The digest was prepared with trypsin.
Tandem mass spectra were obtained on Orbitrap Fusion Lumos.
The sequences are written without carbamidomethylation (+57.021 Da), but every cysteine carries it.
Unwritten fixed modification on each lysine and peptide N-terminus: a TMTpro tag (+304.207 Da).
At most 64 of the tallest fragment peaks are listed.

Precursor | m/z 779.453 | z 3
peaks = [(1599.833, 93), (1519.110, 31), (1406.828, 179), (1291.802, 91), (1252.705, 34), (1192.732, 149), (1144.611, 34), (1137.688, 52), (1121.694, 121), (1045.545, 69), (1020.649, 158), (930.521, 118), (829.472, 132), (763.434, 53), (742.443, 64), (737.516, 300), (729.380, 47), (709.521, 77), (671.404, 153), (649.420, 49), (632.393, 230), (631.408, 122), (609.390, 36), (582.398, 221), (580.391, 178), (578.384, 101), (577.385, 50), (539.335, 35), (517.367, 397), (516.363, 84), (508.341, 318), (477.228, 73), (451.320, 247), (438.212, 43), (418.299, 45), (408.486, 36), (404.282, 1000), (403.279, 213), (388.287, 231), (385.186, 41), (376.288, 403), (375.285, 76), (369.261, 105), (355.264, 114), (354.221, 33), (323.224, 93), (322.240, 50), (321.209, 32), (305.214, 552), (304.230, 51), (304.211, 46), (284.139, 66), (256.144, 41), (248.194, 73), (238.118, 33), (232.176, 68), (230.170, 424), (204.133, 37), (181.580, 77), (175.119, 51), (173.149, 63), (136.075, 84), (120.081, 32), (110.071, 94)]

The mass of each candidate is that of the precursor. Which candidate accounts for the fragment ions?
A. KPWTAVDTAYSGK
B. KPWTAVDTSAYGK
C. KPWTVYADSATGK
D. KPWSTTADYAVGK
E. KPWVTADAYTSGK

B.

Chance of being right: 0.99
What each peak is: cleaved tag 305.214 | y2+ 508.341 | b1+ 737.516 | y1+ 451.320 | b7+ 1406.828 | b3+ 1020.649 | y3+ 671.404 | b5+ 1192.732 | y5+ 829.472 | b4+ 1121.694 | y6+ 930.521 | b1++ 369.261 | y12+ 1599.833 | b6+ 1291.802 | Imm-Y 136.075 | a1+ 709.521 | y7+ 1045.545 | y4+ 742.443 | PWT internal 385.186 | y8+ 1144.611